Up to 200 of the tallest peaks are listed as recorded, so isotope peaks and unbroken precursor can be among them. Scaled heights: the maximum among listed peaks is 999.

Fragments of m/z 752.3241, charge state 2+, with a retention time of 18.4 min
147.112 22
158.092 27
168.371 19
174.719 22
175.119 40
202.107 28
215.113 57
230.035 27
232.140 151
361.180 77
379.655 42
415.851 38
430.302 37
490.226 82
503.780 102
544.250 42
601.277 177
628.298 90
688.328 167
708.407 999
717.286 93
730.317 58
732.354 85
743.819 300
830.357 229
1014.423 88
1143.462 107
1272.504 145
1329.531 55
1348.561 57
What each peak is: 175.119 [y1 +R]; 232.140 [y2 +G]; 361.180 [y3 +E]; 490.226 [y4 +E]; 830.357 [y7 +PNE]; 544.250 [y9++ +TR]; 601.277 [y10++ +N]; 1014.423 [b8]; 1143.462 [b9 +E]; 1272.504 [b10 +E]; 1329.531 [b11 +G]; 158.092 [y1-NH3]; 215.113 [y2-NH3]; 743.819 [p-NH3++]
Shortlist:
#1 (+42.01)-MENTRPNEEEGR	90%
PTMs: acetylation on the N-terminus; Elemental formula: C58H94N20O25S; Theoretical neutral mass: 1502.6420 Da; Share of listed intensity explained: 46%; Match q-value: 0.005; Measured neutral mass: 1502.634 Da; Residues the ladder does not order: M1-E2, T4-R5, P6-E8

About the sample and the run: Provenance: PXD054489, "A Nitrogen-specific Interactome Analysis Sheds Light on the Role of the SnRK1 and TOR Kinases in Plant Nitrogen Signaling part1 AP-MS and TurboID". Source species: Arabidopsis thaliana. Sample conditions: strain: PSB-D cell culture; material: cell suspension culture cells. Cleaved with trypsin. Data acquired on Q Exactive.